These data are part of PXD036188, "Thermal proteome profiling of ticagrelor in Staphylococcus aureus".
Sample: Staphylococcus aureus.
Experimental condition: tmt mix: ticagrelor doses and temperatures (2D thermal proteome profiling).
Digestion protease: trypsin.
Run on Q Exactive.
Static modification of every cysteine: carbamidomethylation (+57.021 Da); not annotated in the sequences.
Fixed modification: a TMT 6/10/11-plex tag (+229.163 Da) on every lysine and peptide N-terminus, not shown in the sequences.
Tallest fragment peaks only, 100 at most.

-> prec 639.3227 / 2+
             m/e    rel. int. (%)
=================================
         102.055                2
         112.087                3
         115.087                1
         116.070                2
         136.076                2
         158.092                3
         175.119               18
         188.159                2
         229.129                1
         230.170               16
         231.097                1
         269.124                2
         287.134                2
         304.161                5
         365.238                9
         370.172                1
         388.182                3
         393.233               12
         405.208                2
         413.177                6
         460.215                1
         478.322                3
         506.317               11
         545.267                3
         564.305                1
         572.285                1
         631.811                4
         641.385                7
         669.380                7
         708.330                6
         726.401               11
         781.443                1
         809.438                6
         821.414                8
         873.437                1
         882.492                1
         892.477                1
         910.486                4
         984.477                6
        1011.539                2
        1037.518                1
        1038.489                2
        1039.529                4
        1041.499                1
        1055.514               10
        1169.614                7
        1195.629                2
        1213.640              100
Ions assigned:
102.055 immonium E
112.087 immonium R-NH3
136.076 immonium Y
158.092 y1-NH3
175.119 y1
230.170 tag ion
287.134 y2-NH3
304.161 y2
365.238 a1
388.182 y3-NH3
393.233 b1
405.208 y3
478.322 a2
506.317 b2
545.267 y5-CH4SO
641.385 a3
669.380 b3
708.330 y6-CH4SO
726.401 b4
809.438 b5-CH4SO
821.414 y7-CH4SO
873.437 b5
910.486 b6-CH4SO
1039.529 b7-CH4SO
Proposed peptides:
1. YLYGM(ox)TER [near certain, 99%]
Theoretical neutral mass: 1276.6325 Da; Error: -1.3 ppm; Explained intensity: 48%; Backbone bonds with an ion: 7 of 7; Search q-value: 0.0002; From protein: Small ribosomal subunit protein uS4 (rpsD, P66562); Residues: 59-66; Precursor neutral mass: 1276.631 Da; Order taken from the database: none